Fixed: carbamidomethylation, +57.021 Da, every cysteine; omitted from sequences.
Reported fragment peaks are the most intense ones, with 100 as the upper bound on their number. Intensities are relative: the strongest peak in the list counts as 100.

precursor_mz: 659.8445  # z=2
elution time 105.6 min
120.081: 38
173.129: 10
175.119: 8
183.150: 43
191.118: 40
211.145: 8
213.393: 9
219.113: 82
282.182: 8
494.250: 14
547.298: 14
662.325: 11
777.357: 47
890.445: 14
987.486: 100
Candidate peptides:
  FALPIDDMLQR, probability 99%
PTMs: none
Explained intensity: 96%
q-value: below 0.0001
Fragment assignments: 175.119 -> y1 | 547.298 -> y4 | 662.325 -> y5 | 777.357 -> y6 | 890.445 -> y7 | 987.486 -> y8 | 494.250 -> y8 2+ | 219.113 -> b2 | 191.118 -> a2 | 183.150 -> int LP-CO | 211.145 -> int LP | 282.182 -> int ALP | 120.081 -> Imm-F

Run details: Sample origin: Microbacterium sp. Experimental condition: strain: Viu2A. Proteins were subjected to digestion with trypsin. Which instrument? Q Exactive HF.